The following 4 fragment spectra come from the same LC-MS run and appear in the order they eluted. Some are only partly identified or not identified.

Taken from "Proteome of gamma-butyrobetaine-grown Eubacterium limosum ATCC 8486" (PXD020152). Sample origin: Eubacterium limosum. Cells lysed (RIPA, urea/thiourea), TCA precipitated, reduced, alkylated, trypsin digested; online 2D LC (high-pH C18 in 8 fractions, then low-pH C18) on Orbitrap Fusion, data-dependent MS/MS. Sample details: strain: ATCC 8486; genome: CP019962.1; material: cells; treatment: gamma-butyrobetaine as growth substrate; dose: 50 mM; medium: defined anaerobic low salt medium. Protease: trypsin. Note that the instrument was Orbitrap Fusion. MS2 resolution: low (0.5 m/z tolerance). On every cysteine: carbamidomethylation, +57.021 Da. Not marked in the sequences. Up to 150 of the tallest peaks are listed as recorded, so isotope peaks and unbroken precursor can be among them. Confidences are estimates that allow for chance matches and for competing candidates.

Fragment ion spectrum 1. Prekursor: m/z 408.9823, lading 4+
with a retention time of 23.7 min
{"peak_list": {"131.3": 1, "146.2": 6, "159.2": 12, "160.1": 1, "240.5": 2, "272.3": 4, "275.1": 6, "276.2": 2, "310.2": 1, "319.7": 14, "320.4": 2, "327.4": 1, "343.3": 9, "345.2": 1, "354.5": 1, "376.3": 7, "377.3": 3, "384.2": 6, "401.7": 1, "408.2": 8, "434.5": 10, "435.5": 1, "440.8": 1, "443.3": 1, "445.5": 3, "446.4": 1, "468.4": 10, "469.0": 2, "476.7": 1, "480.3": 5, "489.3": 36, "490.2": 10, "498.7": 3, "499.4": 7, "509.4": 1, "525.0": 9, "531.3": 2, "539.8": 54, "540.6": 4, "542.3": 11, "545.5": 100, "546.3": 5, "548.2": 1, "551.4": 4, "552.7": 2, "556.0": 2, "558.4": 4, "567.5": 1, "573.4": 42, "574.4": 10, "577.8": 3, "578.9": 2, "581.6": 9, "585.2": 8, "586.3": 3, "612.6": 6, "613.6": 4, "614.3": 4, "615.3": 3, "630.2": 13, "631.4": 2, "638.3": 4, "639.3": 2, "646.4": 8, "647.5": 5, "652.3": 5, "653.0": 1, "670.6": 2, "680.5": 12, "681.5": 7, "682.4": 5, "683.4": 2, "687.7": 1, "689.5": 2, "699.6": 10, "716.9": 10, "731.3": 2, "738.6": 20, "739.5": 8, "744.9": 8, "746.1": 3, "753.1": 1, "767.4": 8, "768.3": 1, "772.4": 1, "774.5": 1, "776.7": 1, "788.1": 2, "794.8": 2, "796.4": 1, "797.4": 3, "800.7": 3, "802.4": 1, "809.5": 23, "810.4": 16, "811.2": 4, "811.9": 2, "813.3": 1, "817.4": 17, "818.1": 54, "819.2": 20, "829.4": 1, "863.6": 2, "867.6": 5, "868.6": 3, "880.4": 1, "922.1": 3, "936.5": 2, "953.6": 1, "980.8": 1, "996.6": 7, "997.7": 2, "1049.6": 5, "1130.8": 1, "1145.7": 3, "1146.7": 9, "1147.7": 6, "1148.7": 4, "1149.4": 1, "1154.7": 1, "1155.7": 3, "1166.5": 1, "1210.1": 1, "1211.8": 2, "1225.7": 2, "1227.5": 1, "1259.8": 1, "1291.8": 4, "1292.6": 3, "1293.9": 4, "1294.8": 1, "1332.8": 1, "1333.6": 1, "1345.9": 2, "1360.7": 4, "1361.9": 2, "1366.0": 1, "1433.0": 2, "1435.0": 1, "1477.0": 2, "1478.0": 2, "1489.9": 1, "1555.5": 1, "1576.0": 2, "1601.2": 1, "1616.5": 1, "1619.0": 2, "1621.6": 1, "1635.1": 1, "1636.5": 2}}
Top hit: none found
Precursor neutral mass: 1631.900 Da

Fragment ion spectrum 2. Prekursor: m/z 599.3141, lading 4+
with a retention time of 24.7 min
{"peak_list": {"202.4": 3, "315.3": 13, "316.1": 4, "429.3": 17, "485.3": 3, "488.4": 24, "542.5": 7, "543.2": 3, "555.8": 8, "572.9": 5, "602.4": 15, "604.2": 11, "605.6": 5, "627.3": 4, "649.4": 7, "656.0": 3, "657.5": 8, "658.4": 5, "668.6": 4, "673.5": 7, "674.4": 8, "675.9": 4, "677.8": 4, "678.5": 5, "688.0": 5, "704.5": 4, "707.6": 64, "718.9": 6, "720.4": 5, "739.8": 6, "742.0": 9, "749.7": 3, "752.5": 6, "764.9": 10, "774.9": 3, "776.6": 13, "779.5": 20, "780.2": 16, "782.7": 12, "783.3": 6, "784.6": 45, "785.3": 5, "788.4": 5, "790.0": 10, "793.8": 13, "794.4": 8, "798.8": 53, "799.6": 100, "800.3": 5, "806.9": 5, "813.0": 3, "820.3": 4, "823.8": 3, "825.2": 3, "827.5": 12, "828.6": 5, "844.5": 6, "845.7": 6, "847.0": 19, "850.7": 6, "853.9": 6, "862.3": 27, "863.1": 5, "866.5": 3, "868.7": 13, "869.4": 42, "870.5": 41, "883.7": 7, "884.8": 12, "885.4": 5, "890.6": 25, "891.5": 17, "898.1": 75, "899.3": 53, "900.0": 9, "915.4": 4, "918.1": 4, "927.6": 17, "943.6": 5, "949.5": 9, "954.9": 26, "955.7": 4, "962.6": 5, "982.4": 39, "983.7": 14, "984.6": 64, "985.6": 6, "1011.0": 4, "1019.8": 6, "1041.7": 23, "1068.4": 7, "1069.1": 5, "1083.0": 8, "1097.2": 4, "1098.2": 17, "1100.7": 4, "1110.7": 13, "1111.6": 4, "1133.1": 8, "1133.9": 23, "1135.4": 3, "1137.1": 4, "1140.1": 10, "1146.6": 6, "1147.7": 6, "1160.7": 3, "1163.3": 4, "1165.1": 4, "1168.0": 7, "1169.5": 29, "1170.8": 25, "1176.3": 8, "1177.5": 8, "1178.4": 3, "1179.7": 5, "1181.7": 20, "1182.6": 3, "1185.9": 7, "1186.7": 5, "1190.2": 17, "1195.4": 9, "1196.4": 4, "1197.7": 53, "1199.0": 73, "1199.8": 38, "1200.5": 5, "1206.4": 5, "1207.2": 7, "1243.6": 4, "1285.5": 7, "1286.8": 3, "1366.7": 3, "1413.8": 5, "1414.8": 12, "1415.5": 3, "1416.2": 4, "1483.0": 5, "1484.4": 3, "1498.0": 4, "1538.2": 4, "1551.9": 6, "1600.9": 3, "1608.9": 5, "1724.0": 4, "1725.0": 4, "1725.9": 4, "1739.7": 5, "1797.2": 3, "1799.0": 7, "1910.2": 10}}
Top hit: unassigned
Precursor neutral mass: 2393.227 Da

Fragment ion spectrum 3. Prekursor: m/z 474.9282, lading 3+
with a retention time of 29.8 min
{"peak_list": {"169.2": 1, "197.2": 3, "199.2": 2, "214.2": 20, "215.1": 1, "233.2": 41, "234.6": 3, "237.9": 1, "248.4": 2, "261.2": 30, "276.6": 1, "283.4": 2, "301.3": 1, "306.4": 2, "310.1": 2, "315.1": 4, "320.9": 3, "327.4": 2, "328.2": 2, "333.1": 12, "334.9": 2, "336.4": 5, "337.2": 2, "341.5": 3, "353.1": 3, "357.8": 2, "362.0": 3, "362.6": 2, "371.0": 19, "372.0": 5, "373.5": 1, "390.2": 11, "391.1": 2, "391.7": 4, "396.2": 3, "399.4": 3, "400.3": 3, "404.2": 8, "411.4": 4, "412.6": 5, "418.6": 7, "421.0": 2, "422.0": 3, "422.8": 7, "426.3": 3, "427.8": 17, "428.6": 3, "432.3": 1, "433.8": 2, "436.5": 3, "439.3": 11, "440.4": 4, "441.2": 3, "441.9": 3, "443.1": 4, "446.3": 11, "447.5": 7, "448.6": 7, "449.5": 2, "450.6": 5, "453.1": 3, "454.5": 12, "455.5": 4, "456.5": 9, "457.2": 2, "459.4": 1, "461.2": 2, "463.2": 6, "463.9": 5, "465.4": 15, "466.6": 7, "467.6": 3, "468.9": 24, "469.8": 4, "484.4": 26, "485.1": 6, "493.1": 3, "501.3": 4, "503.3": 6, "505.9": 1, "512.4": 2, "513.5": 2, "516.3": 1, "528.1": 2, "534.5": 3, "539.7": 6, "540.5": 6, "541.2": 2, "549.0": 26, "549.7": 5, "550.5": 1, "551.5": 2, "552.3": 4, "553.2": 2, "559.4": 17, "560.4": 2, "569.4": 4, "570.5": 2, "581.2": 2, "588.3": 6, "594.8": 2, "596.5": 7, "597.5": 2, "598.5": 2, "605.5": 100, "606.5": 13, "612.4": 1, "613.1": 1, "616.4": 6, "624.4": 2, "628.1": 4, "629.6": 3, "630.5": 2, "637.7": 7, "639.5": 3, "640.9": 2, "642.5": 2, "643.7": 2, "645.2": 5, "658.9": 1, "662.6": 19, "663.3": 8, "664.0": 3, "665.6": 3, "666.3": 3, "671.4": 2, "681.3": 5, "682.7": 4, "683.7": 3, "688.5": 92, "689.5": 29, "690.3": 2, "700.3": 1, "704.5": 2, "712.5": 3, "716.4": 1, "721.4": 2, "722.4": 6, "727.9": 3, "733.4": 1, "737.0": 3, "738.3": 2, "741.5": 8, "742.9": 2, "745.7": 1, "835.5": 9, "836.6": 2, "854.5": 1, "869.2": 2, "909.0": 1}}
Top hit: none found
Precursor neutral mass: 1421.763 Da

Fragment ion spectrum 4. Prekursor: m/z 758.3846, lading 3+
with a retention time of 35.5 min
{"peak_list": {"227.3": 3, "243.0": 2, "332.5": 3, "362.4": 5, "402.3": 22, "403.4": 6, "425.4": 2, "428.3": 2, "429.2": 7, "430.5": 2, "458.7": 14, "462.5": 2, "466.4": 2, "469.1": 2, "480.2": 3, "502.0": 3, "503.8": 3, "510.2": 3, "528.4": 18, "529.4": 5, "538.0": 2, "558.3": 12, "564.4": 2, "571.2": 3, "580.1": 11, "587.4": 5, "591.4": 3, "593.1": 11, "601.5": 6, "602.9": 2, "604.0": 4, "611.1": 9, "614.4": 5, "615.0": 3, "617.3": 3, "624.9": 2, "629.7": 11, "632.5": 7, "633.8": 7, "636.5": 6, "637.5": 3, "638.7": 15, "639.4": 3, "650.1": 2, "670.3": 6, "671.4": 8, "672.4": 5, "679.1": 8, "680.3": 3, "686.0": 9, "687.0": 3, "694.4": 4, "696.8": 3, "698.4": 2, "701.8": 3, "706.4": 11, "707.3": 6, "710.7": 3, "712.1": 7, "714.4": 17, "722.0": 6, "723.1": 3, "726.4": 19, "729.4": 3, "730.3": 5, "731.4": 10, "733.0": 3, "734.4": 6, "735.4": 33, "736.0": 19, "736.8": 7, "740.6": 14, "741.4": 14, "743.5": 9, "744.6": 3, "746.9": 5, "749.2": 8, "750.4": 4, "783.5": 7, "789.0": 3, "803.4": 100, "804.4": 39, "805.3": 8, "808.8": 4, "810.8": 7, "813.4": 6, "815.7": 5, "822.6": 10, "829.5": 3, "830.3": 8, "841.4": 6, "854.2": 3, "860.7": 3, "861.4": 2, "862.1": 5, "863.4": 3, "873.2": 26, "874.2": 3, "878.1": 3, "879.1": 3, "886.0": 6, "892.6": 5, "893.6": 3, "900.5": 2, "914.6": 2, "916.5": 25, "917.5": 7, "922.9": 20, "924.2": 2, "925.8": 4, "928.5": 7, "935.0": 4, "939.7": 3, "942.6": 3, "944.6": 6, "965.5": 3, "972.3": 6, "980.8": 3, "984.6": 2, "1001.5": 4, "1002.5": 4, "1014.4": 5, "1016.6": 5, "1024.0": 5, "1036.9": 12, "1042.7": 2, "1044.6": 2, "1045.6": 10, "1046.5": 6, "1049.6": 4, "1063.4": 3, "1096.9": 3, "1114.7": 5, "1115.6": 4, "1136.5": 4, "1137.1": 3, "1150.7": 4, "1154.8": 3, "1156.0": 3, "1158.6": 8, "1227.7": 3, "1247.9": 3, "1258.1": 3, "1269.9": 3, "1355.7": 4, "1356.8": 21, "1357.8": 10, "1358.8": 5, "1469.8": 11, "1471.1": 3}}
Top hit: SIEVVTEGGEILELPIEECR at M+1
How sure: 90%
Precursor neutral mass: 2272.132 Da (M+1 peak)
Labelled peaks: y6++ at 402.3 | b4 at 429.2 | b5 at 528.4 | b5 M+1 at 529.4 | y9++ at 580.1 | y5 at 706.4 | y5 M+1 at 707.3 | b14-H2O++ at 726.4 | b14++ at 735.4 | b7-NH3 at 741.4 | y6 at 803.4 | y6 M+1 at 804.4 | y14++ at 822.6 | y15++ at 873.2 | y7 at 916.5 | y7 M+1 at 917.5 | y16++ at 922.9 | b10 at 1001.5 | y18++ at 1036.9 | y8 at 1045.6 | y8 M+1 at 1046.5 | b11 at 1114.7 | b11 M+1 at 1115.6 | y9 at 1158.6 | b12 at 1227.7 | b13 at 1356.8 | b13 M+1 at 1357.8 | b14 at 1469.8